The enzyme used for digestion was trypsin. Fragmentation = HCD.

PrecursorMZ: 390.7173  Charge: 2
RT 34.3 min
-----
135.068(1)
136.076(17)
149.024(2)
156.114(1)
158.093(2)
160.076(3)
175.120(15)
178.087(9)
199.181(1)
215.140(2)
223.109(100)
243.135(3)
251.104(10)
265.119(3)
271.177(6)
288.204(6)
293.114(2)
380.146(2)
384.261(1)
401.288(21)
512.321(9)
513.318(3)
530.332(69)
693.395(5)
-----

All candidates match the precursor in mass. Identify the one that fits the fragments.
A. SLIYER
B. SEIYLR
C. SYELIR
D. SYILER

The answer is C, SYELIR. Tally of matched b and y ions: 2 for A, 3 for B, 7 for C and 4 for D.

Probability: 0.99
Assigned peaks:
175.120  y(1)
288.204  y(2)
401.288  y(3)
530.332  y(4)
693.395  y(5)
251.104  b(2)
380.146  b(3)
158.093  y(1)-NH3
271.177  y(2)-NH3
384.261  y(3)-NH3
512.321  y(4)-H2O
223.109  a(2)
215.140  internal-EL-CO
243.135  internal-EL
265.119  internal-YE-CO
293.114  internal-YE
136.076  immonium Y